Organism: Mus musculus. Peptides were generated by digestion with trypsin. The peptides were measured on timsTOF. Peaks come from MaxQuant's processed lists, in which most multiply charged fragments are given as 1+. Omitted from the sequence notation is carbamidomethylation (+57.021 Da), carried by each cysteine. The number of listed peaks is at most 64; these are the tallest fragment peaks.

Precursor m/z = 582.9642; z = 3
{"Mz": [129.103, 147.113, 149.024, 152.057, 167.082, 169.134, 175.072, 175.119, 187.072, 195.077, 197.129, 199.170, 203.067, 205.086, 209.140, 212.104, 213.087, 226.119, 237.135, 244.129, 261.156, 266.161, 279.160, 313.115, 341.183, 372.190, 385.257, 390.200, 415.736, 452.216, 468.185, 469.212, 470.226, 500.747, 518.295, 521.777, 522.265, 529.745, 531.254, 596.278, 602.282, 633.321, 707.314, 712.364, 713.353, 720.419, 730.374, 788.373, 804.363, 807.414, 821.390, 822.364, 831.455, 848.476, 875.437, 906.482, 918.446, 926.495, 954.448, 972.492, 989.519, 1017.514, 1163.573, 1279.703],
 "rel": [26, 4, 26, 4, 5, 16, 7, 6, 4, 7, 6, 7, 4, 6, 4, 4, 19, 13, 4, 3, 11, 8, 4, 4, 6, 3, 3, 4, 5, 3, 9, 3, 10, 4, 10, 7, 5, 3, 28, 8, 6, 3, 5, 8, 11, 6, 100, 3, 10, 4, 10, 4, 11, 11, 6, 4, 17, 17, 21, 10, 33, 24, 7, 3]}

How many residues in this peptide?
It has 15 residues.

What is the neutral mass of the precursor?
It comes to 1745.871 Da, via (m/z − 1.00728) × 3.

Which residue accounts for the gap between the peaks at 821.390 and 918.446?
The gap is 97.056, which matches proline (P), residue mass 97.053.

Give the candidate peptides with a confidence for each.
1. DSQHKPQPVPDKENK (almost certain)

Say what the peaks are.
730.374 is y6, 989.519 is a9, 129.103 is y1-H2O, 1017.514 is b9, 213.087 is int PD, 926.495 is y8, 918.446 is b8, 169.134 is int PV-CO, 226.119 is int PQ, 261.156 is y2, 713.353 is y6-NH3, 518.295 is y4, 821.390 is b7, 804.363 is b7-NH3, 470.226 is int PDKE, 468.185 is b4, 266.161 is int HK, 712.364 is y6-H2O, 596.278 is b5, 175.072 is a2, 197.129 is int PV, 341.183 is int PDK, 500.747 is b9-NH3++, 147.113 is y1, 203.067 is b2, 313.115 is b3-H2O, 390.200 is y3, 1279.703 is y11, 372.190 is y3-H2O, 244.129 is y2-NH3, 633.321 is y5